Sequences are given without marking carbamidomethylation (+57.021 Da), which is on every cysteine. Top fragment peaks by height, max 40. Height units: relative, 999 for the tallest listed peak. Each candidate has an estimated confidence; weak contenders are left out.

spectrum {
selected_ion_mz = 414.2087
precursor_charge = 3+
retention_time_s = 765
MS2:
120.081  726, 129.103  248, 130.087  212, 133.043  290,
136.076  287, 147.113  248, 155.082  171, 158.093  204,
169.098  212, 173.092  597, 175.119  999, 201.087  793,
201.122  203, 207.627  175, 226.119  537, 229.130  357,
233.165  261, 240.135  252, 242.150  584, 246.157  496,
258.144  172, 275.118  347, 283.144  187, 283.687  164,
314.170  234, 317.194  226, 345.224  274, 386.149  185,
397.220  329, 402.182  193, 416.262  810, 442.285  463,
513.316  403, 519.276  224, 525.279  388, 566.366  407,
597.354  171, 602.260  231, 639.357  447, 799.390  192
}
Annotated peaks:
* 175.119 = y1
* 246.157 = y2
* 317.194 = y3
* 207.627 = y4++
* 639.357 = y6
* 799.390 = y7
* 201.087 = b2
* 314.170 = b3
* 602.260 = b5
* 158.093 = y1-NH3
* 229.130 = y2-NH3
* 397.220 = y4-NH3
* 525.279 = y5-NH3
* 173.092 = a2
* 169.098 = int. PA
* 226.119 = int. PQ
* 240.135 = int. PAA
* 242.150 = int. LQ
* 386.149 = int. QCP
* 402.182 = int. LQC
* 133.043 = Imm-C(cam)
Sequences that fit:
1. AELQCPQPAAR (prob. 99%)
Formula: C51H85N17O17S; Mass error: +1.0 ppm; Share of listed intensity explained: 57%; Source protein: Complement C3 (C3, P01024); Position in protein: 658-668; Order not shown by the fragments: A1-E2, P6-Q7

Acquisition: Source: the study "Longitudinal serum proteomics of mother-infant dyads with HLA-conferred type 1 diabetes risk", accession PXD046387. Source organism: Homo sapiens. Conditions of this sample: material: cord blood serum; clinical group: HLA-conferred type 1 diabetes risk; time: birth. Cleaved with trypsin. Instrument = Q Exactive HF; fragmentation = HCD.